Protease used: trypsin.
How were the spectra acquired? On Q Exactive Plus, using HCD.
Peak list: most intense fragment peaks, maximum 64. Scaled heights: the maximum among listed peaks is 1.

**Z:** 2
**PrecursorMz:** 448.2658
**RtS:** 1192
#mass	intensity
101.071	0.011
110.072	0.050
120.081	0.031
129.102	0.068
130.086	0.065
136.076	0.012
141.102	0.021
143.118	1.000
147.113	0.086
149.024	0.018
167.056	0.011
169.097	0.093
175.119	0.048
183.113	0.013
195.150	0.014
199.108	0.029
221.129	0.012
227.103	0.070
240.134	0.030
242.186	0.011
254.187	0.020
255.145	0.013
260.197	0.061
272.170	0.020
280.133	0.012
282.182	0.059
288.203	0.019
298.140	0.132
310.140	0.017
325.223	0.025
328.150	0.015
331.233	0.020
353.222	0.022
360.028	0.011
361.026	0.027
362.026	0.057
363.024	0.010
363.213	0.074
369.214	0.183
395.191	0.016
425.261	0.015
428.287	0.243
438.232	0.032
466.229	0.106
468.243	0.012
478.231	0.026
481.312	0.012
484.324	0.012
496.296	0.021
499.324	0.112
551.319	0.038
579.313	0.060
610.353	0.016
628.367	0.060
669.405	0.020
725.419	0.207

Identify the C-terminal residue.
Lysine, symbol K.

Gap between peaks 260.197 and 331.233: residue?
Observed difference: 71.036. Matching residue: alanine (A). Residue mass: 71.037.

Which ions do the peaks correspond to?
147.11  y1
260.20  y2
331.23  y3
428.29  y4
499.32  y5
628.37  y6
725.42  y7
363.21  y7(2+)
468.24  b4
129.10  y1-H2O
130.09  y1-NH3
242.19  y2-H2O
610.35  y6-H2O
143.12  a1
369.21  a3
141.10  int(AP-CO)
169.10  int(AP)
199.11  int(PE-CO)
227.10  int(PE)
240.13  int(APA)
282.18  int(PAI)
298.14  int(PEA)
395.19  int(PEAP)
466.23  int(PEAPA)
579.31  int(PEAPAI)

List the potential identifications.
(+57.02)-LPEAPAIK
Confidence: highly likely, 90%

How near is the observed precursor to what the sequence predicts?
Since the calculated m/z is 448.2660, the error works out to -0.5 ppm.

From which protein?
Protein-export membrane protein SecG (EDE11_11829, A0ABY2CJG6, Methylomonas methanica), residues 118 to 125 (shared; other genes: 2).

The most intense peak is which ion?
The peak at m/z 143.118 belongs to a1, i.e. the first residue (L), charge 1+, minus CO.

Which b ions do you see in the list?
b4.